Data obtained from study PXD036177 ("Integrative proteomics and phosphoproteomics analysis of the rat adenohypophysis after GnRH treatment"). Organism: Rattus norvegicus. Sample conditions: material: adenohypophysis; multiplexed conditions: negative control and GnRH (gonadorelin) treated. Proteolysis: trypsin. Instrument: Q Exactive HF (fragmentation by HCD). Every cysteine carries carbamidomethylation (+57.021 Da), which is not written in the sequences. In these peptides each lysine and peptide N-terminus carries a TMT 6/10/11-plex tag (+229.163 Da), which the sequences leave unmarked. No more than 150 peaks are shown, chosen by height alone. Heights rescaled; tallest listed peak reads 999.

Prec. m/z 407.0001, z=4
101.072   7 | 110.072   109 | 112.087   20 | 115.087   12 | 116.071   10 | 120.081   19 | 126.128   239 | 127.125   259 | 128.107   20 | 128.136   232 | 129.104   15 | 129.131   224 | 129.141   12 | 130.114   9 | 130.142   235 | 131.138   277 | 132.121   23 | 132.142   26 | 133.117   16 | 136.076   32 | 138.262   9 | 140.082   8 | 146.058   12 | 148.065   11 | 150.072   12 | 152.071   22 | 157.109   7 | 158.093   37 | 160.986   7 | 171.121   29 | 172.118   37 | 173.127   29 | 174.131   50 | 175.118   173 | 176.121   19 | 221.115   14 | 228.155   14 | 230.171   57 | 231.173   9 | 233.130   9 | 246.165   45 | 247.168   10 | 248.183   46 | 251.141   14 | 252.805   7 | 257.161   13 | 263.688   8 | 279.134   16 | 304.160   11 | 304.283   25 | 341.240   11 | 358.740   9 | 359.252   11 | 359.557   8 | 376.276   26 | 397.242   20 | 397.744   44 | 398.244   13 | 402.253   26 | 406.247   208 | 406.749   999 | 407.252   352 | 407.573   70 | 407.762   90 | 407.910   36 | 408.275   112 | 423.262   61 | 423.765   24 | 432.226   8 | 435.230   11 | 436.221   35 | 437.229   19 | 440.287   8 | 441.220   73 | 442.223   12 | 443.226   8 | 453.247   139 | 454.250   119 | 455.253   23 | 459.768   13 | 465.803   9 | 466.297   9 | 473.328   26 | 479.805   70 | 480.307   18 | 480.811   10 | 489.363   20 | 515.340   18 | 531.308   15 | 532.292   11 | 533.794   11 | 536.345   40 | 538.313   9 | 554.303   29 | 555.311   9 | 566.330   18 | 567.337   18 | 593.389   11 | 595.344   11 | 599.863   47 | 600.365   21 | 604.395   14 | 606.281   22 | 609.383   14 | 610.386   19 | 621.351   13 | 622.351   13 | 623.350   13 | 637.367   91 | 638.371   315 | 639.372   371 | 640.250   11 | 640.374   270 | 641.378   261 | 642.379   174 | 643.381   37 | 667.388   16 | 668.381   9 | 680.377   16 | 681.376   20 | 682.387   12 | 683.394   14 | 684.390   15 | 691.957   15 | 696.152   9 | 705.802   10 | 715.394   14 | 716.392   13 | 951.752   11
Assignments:
175.118 → y1 +R
304.160 → y2 +E
441.220 → y3 +H
221.115 → y3^2
554.303 → y4 +I
667.388 → y5 +L
358.740 → b2^2 +EK
423.262 → b3^2 +E
479.805 → b4^2 +L
536.345 → b5^2 +L
157.109 → y1-H2O
158.093 → y1-NH3
110.072 → H immonium
112.087 → R-NH3 immonium
230.171 → tag ion
126.128 → reporter ion
127.125 → reporter ion
128.136 → reporter ion
129.131 → reporter ion
129.141 → reporter ion
130.142 → reporter ion
131.138 → reporter ion
132.142 → reporter ion iso1
176.121 → y1 iso1
231.173 → tag ion iso1
423.765 → b3^2 iso1
442.223 → y3 iso1
480.307 → b4^2 iso1
480.811 → b4^2 iso2
555.311 → y4 iso1
Likeliest peptide: EKELLIHER
Certainty: 0.99
Alternatives: none found
Calculated monoisotopic mass: 1623.9714 Da
Matched intensity: 32%
Cleavages seen: 7 of 8
Protein: ubiquitinyl hydrolase 1 (Otulin, B0BMY6)
Protein's organism: Rattus norvegicus
Order not shown by the fragments: E1-K2